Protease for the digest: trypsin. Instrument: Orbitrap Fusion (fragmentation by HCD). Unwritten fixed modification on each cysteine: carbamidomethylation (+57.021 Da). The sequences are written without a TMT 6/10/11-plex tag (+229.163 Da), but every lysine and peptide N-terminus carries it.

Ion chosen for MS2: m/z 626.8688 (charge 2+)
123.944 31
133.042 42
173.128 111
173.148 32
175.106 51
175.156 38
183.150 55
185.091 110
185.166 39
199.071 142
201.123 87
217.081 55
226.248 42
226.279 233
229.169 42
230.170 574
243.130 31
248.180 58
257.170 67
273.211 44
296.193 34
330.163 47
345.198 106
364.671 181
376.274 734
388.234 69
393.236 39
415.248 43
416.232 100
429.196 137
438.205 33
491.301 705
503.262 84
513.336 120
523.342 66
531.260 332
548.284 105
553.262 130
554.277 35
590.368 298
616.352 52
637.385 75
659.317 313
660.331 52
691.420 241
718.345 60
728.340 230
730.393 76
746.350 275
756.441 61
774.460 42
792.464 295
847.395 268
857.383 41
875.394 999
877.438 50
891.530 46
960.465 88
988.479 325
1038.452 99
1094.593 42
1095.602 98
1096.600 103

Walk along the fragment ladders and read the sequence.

The precursor sits at m/z 626.8688 with charge 2+, so the neutral mass is 1251.723 Da.

The y ladder begins at 19.018 (water plus a proton) and is read from the C-terminus:
y1 376.274: +357.256 = K(+229.16)
y2 523.342: +147.068 = F
y3 637.385: +114.043 = N
The whole peptide (MH+) lies 615.35 above the last y ion, matching residues not identified by this step

Stepping through the b ions from the N-terminus, beginning from a proton (1.007):
b1 345.198: +344.191 = D with the terminal +229.16
b2 416.232: +71.034 = A
b3 503.262: +87.030 = S
b4 616.352: +113.090 = L/I
b5 730.393: +114.041 = N
Remainder from the last b ion to MH+ minus water: 504.33 = possibly F + K(+229.16) (order not shown)

For the matched peptide, DASINFK, the calculated mass is 1251.723 Da. The ladders do not distinguish L from I.

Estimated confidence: 0.95
Peak labels: y(1) = 376.274, y(2) = 523.342, y(3) = 637.385, b(1) = 345.198, b(2) = 416.232, b(3) = 503.262, b(4) = 616.352, b(5) = 730.393, a(2) = 388.234, cleaved tag = 230.170